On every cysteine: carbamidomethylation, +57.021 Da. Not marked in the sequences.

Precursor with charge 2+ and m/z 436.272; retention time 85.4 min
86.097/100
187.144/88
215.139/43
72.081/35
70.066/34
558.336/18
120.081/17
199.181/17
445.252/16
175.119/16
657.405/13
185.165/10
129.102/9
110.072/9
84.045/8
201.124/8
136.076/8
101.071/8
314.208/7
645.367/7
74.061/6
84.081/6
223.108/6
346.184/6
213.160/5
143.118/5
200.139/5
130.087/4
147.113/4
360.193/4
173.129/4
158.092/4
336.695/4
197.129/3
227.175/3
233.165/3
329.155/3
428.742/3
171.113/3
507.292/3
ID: LLSALQAR
Confidence: probable
Modified residues: none
Chemical formula: C38H70N12O11
Share of listed intensity explained: 34%
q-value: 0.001
Order taken from the database: A4-A7
Fragment annotation: 86.097 immonium L/I, 558.336 y5, 199.181 a2, 175.119 y1, 84.045 immonium Q-NH3, 101.071 immonium Q, 314.208 b3, 645.367 y6, 158.092 y1-NH3, 227.175 b2

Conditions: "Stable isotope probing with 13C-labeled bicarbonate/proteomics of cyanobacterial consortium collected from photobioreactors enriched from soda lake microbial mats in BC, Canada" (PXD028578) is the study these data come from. Sample conditions: organism: cyanobacterial consortium (Candidatus Phormidium alkaliphilum with heterotrophic bacteria); material: cell pellet; treatment: 13C-bicarbonate (2% 13C); setting: stirred photobioreactor, 16:8 h light:dark. The sample was digested using trypsin. Instrument and fragmentation method: Q Exactive, HCD.